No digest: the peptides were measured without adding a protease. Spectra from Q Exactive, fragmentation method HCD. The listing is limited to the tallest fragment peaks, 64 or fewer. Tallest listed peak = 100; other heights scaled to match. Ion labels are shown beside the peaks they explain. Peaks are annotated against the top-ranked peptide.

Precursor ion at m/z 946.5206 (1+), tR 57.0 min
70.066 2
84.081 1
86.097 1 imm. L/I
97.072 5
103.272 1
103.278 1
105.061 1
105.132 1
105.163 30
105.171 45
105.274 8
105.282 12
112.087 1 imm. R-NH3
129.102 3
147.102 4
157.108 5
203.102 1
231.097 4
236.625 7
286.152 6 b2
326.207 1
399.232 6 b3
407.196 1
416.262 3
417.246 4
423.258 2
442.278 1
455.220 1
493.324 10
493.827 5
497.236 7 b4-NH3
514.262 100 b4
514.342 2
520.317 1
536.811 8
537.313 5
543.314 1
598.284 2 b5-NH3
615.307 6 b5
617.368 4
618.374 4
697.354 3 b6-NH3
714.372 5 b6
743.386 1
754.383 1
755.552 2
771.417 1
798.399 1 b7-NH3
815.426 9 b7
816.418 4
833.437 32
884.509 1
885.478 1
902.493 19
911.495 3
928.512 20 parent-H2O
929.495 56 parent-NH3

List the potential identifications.
RELDTVTL
ID confidence: almost certain
Other possibilities: -

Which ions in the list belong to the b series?
b2, b3, b4, b5, b6 and b7.

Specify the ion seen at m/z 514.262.
Peak m/z 514.262 -> b4: the first 4 residues (RELD), charge 1+.

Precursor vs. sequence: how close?
Calc. m/z 946.5204, error +0.2 ppm.